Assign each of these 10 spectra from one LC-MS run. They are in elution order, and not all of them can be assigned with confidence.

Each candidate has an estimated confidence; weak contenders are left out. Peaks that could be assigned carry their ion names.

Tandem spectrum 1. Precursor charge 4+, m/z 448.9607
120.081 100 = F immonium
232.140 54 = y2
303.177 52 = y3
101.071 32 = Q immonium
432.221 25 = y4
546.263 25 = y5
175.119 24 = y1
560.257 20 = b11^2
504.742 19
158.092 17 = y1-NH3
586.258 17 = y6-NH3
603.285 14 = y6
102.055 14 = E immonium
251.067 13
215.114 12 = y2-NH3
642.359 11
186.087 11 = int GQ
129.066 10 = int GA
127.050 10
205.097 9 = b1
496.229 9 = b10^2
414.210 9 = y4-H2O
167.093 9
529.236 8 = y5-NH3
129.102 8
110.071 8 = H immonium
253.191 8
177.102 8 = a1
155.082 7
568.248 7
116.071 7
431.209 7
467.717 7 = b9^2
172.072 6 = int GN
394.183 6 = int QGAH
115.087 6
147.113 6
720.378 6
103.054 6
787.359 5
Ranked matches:
1. (cam)-FGQGAHHAAGQAGNEAGR (65%)
2. none of these (35%)
Observed mass: 1791.814 Da

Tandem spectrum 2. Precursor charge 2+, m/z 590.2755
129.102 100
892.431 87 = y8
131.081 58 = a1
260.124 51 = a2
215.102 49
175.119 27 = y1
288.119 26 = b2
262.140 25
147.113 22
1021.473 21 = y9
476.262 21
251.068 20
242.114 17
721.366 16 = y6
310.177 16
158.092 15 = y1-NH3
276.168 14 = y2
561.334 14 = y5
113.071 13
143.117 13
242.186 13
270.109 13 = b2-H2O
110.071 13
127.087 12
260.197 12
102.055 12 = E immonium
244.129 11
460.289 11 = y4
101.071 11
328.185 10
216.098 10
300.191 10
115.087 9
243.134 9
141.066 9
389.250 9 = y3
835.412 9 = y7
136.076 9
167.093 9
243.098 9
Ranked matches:
1. (cam)-TEGNC(cam)TALTR (85%)
2. none of these (15%)
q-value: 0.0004; Protein's organism: Homo sapiens; Observed mass: 1178.536 Da

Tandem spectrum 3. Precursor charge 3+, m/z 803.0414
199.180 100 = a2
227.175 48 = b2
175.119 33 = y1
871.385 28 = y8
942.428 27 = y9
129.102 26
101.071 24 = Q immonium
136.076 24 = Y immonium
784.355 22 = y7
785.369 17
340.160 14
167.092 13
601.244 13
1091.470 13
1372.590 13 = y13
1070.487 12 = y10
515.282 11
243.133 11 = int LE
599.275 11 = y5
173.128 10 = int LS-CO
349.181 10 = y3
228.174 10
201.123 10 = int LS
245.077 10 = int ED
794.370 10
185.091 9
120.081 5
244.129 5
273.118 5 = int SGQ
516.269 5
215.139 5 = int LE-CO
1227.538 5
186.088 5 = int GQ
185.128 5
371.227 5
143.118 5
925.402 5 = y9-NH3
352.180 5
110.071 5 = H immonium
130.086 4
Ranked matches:
1. LLEGEDAH(cam)LSSQQASGQSYSSR (10%)
2. (cam)-LLEGEDAHLSSQQASGQSYSSR (10%)
3. LLE(cam)GEDAHLSSQQASGQSYSSR (5%)
4. LLEGE(cam)DAHLSSQQASGQSYSSR (5%)
5. none of these (70%)
Positional isomers that this scan does not fully resolve.
Observed mass: 2406.102 Da

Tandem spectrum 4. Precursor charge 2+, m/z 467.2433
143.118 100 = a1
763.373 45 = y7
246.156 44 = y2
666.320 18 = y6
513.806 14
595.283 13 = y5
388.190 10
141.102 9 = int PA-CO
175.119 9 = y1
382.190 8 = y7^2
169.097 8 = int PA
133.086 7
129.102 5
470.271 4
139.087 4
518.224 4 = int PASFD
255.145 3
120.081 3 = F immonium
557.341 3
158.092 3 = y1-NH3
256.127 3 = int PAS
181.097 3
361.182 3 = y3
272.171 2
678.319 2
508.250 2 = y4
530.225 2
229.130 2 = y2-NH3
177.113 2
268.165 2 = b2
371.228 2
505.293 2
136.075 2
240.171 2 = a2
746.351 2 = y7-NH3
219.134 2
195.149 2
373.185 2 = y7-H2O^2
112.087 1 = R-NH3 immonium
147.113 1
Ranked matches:
1. (cam)-LPASFDAR (90%)
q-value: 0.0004; Protein's organism: Homo sapiens; Observed mass: 932.472 Da

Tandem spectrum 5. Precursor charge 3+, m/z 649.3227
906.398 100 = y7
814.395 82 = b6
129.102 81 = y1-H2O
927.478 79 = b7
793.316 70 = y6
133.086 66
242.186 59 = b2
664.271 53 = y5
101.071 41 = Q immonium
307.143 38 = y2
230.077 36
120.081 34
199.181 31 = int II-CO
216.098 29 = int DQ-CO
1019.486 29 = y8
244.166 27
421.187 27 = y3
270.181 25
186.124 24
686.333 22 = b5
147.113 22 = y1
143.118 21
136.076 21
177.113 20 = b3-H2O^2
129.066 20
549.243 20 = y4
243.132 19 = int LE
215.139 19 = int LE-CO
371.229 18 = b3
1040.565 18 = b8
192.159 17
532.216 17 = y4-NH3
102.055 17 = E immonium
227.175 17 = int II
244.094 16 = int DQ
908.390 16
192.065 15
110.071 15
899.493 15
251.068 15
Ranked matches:
1. KLEE(cam)EQIILEDQNC(cam)K (30%)
2. KLEEE(cam)QIILEDQNC(cam)K (30%)
3. (cam)-KLEEEQIILEDQNC(cam)K (10%)
4. none of these (30%)
Positional isomers that this scan does not fully resolve.
Observed mass: 1944.946 Da

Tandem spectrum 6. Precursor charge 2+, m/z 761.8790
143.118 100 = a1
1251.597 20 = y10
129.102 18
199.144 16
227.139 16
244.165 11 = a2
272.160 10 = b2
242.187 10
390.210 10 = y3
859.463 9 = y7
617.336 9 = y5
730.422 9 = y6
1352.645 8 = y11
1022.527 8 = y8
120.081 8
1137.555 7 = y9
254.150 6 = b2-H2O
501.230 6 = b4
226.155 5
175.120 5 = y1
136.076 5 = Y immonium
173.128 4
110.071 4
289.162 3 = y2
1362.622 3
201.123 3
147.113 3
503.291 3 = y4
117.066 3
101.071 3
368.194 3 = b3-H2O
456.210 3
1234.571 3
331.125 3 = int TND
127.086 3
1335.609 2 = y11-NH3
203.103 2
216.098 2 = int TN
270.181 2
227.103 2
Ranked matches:
1. (cam)-LTNDYELNITNR (85%)
2. none of these (15%)
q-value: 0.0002; Protein's organism: Homo sapiens; Observed mass: 1521.743 Da

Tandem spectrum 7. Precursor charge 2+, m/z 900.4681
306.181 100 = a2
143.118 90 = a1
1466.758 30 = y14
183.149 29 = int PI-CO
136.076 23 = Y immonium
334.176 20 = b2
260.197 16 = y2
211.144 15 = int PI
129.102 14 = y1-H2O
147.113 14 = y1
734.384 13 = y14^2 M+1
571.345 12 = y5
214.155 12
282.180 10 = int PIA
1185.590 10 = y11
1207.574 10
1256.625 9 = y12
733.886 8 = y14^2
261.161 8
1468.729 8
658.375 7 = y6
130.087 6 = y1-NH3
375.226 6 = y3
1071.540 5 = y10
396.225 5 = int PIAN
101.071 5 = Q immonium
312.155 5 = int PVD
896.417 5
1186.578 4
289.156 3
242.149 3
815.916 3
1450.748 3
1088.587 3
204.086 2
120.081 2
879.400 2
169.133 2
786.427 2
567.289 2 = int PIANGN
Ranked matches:
1. (cam)-LYPIANGNNQSPVDIK (70%)
2. none of these (30%)
Observed mass: 1798.922 Da

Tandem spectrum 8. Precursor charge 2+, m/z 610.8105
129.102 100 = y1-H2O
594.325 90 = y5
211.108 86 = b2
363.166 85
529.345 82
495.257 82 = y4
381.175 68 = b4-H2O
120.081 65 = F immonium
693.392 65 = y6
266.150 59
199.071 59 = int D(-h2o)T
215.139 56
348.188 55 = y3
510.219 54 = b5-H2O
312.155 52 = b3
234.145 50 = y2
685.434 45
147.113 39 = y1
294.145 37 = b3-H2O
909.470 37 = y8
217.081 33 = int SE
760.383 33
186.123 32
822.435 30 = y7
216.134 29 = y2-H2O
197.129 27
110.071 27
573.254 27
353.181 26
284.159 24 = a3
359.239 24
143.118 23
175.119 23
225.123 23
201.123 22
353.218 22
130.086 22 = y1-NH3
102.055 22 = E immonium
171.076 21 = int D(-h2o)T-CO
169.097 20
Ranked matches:
1. LD(-h2o)TSEVVFNSK (85%)
2. none of these (15%)
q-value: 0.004; Protein's organism: Homo sapiens; Observed mass: 1219.606 Da

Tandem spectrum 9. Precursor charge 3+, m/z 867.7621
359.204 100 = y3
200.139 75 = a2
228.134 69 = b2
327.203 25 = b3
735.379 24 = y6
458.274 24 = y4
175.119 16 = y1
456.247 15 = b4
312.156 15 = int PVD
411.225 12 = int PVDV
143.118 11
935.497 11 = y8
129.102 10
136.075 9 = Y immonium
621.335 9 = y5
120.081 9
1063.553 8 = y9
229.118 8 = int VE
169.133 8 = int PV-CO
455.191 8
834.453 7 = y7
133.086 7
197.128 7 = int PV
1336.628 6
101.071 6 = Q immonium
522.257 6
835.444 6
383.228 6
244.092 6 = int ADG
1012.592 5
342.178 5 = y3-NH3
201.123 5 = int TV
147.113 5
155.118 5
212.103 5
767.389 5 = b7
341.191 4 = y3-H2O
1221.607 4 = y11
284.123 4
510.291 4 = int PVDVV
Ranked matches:
1. (cam)-GLVEPVDVVDNADGTQTVNYVPSR (75%)
2. none of these (25%)
Observed mass: 2600.264 Da

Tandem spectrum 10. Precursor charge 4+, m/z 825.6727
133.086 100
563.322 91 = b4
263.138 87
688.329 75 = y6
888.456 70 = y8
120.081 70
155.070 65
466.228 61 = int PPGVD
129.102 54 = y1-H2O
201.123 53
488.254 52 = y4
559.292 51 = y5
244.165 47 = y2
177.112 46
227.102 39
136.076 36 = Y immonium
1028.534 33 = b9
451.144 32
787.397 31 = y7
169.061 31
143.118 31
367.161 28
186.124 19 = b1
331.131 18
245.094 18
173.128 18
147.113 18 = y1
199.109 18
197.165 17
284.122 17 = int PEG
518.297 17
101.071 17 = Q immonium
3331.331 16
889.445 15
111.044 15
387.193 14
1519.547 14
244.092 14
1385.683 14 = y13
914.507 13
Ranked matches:
1. (cam)-KYTLPPGVDPTQVSSSLSPEGTLTVEAPM(ox)PK (35%)
2. none of these (65%)
Observed mass: 3298.662 Da

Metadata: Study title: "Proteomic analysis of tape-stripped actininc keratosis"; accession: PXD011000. Material from Homo sapiens was analysed. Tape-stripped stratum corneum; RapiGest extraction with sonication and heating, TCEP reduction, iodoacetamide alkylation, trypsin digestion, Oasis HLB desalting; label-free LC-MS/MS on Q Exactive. Experimental condition: material: skin stratum corneum (tape strip); clinical group: actinic keratosis lesion. The digestion used trypsin. These are HCD spectra acquired on Q Exactive.